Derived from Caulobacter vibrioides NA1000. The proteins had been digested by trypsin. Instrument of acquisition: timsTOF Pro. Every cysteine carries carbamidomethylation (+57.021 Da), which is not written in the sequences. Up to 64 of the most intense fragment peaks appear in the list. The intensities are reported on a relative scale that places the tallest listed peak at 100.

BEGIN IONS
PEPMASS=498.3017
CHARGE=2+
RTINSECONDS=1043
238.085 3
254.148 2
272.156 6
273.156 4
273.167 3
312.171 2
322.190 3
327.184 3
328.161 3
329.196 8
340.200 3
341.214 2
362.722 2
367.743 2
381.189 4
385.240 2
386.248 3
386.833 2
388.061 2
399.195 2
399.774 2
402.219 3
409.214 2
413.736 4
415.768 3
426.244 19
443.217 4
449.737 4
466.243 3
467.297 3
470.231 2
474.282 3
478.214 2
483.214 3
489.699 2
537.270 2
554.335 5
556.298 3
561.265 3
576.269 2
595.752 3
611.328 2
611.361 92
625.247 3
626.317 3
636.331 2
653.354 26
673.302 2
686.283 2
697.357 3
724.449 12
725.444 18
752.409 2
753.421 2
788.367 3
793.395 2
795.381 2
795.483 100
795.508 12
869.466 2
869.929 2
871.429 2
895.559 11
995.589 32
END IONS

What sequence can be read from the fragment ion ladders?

The precursor is at m/z 498.3017, its charge is 2+, and its neutral mass is 994.589 Da.

With water plus a proton (19.018) as the starting point, the y ladder from the C-terminus reads:
y? 329.196: +310.178 = a stretch of undetermined residues
y? 426.244: +97.048 = P
y? 554.335: +128.091 = K
y? 611.361: +57.026 = G
y? 795.483: +184.122 = maybe A + L/I; order not shown
Step from the last y ion to MH+: 200.11 = maybe L/I + S, or T + V; order not shown

b series, N-terminal end first, starting from the mass of a proton (1.007):
b? 272.156: +271.149 = a stretch of undetermined residues
b? 385.240: +113.084 = L/I
b? 724.449: +339.209 = a stretch of undetermined residues
Whole peptide (MH+, less water) minus the last b ion: 253.14 = maybe P + R; order not shown

Given the precursor mass, the b ion at 272.156 and the y ion at 795.483 break bonds that are 71.04 apart: A
Given the precursor mass, the b ion at 724.449 and the y ion at 329.196 break bonds that are 57.04 apart: G

These steps get as far as <200.11>ALGKPG<253.14>, leaving the gaps open. L = Leu or Ile.

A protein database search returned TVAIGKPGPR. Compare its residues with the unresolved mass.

200.11 Da is TV, whose residues add up to 200.116.
253.14 Da is PR, whose residues add up to 253.154.
Peptide mass: 994.592 Da (calculated).

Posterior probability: 99%
Assigned peaks: 254.148 -> b3-H2O, 272.156 -> b3, 312.171 -> y3-NH3, 329.196 -> y3, 340.200 -> internal GKPG, 362.722 -> b8++, 385.240 -> b4, 409.214 -> y4-NH3, 426.244 -> y4, 554.335 -> y5, 611.361 -> y6, 724.449 -> b8, 795.483 -> y8